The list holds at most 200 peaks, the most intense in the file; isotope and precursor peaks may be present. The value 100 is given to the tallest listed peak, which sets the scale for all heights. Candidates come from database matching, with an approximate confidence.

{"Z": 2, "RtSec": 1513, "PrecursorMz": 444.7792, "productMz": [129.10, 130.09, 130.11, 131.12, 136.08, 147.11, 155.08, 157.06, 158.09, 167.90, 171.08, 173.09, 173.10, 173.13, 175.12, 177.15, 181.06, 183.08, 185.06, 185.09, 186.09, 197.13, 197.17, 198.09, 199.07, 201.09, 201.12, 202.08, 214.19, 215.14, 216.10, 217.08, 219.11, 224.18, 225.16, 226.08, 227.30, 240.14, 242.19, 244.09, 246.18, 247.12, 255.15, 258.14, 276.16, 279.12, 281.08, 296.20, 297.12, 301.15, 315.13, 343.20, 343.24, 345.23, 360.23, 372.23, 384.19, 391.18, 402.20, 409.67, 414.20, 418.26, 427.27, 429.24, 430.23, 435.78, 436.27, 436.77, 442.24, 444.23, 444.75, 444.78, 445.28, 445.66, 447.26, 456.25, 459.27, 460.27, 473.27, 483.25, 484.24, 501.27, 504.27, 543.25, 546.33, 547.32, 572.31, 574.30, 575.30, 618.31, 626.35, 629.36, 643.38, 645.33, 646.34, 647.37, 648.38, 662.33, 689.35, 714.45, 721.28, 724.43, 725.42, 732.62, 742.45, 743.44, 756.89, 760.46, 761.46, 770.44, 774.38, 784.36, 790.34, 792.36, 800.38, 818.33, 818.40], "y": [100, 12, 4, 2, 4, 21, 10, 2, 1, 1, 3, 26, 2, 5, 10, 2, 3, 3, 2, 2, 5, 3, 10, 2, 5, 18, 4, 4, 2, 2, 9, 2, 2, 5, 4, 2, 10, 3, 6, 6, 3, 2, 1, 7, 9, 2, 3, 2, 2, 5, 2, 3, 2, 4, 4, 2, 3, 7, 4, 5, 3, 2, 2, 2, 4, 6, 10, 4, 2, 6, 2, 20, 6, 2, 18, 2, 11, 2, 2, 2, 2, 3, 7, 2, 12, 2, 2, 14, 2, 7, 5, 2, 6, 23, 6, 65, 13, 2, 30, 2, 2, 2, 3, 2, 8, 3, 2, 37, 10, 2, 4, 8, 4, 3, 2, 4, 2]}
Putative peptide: KLTVSNVK, 0.99
Calculated mass: 887.5440 Da
Error: -0.2 ppm
Explained intensity: 52%
Measured neutral mass: 887.544 Da
Residues the ladder does not order: none
Matched peaks: 129.10 y1-H2O; 130.09 y1-NH3; 130.11 y1-H2O iso1; 147.11 y1; 214.19 a2; 224.18 b2-H2O; 225.16 b2-NH3; 242.19 b2; 246.18 y2; 301.15 int(VSN); 343.20 y3-NH3; 343.24 b3; 360.23 y3; 402.20 int(TVSN); 429.24 y4-H2O; 430.23 y4-NH3; 435.78 prec-H2O 2+; 436.27 prec-NH3 2+; 436.77 prec-NH3 2+ iso1; 444.78 prec 2+; 445.28 prec 2+ iso1; 447.26 y4; 546.33 y5; 626.35 b6-NH3; 629.36 y6-H2O; 643.38 b6; 647.37 y6; 648.38 y6 iso1; 714.45 a7; 724.43 b7-H2O; 725.42 b7-NH3; 742.45 b7; 743.44 y7-NH3; 760.46 y7; 761.46 y7 iso1

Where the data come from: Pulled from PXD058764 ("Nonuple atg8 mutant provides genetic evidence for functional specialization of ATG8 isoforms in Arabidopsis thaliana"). Species of origin: Arabidopsis thaliana. Protein digestion was performed with trypsin. MS/MS on Orbitrap Exploris 480, fragmentation by HCD.